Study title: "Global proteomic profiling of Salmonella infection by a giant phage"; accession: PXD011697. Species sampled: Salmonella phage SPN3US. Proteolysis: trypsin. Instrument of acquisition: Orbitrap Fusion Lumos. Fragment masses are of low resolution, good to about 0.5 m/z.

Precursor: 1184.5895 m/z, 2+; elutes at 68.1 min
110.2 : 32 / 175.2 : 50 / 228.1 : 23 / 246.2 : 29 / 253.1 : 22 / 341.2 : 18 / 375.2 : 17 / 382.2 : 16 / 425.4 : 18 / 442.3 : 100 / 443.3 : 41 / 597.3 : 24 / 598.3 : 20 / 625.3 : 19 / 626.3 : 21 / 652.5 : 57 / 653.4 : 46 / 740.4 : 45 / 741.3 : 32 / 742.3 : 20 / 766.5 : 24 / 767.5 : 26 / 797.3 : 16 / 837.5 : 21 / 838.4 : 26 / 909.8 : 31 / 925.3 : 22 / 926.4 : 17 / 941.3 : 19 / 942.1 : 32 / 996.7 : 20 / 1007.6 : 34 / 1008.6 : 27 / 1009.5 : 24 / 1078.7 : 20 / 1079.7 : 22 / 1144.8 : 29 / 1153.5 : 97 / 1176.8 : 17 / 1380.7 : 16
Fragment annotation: 175.2 = y1 +R, 442.3 = y4 +PVA, 652.5 = y6 +PL, 766.5 = y7 +N, 837.5 = y8 +A, 1007.6 = y10 +GL, 1078.7 = y11 +A, 941.3 = y18++, 625.3 = b6, 740.4 = b7 +D, 797.3 = b8 +G, 925.3 = b9 +Q, 425.4 = y4-NH3, 228.1 = b3-H2O, 341.2 = b4-H2O, 597.3 = a6, 246.2 = b3 or y2, 110.2 = Imm-H, 443.3 = y4 iso1, 1008.6 = y10 iso1
Peptide: ASSIEHDGQAM(+15.99)FAGLANPLPVAR
How sure: near certain
Close rivals: n/a
Theoretical neutral mass: 2367.1641 Da | Bonds covered: 12 of 22 | Precursor neutral mass: 2367.164 Da | Order not shown by the fragments: A1-E5, A10-F12, G14-L15, P18-L19, P20-A22